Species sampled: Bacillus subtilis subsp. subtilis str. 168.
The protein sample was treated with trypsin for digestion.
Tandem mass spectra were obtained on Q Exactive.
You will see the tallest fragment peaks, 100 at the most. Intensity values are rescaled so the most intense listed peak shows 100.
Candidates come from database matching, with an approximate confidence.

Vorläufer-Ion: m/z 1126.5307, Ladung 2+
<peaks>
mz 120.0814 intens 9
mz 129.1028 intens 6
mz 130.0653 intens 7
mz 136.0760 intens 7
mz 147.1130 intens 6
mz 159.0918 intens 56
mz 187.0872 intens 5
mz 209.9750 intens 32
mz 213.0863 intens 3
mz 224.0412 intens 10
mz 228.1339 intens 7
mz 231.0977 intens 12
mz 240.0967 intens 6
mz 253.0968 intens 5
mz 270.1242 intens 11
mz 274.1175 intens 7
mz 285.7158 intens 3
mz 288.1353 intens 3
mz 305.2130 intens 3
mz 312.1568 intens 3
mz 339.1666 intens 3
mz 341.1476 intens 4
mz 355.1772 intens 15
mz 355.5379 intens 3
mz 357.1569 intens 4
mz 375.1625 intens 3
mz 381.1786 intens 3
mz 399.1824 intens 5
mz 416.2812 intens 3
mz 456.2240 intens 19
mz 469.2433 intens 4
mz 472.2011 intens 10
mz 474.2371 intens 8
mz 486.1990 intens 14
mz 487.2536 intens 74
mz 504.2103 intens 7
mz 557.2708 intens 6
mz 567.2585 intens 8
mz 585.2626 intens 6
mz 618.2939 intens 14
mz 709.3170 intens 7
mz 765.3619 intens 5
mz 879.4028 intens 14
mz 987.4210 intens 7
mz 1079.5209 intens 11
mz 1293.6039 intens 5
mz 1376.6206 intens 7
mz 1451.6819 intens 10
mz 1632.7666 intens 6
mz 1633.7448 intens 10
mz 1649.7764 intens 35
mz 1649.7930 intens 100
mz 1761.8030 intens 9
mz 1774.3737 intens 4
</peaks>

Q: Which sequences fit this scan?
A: VSWTEPTGTDVSLNFMPNEK
P(correct): 99%
Next best: -

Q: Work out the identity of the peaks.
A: 147.11 -> y1 | 487.25 -> y4 | 618.29 -> y5 | 765.36 -> y6 | 879.40 -> y7 | 1079.52 -> y9 | 1293.60 -> y11 | 1451.68 -> y13 | 1649.78 -> y15 | 474.24 -> b4 | 129.10 -> y1-H2O | 469.24 -> y4-H2O | 1632.77 -> y15-NH3 | 1761.80 -> y16-NH3 | 355.18 -> b3-H2O | 456.22 -> b4-H2O | 585.26 -> b5-H2O | 213.09 -> internal TE-H2O | 228.13 -> internal LN | 231.10 -> internal TE | 270.12 -> internal WT-H2O | 274.12 -> internal SW | 288.14 -> internal WT | 341.15 -> internal PNE | 472.20 -> internal PTGTD | 504.21 -> internal SWTE | 120.08 -> F immonium | 159.09 -> W immonium

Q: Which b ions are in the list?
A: b4.

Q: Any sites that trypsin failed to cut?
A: Count: 0.

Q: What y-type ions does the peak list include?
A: y1, y4, y5, y6, y7, y9, y11, y13 and y15.

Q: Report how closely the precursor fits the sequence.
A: Against the calculated m/z of 1126.5306, the error is +0.1 ppm.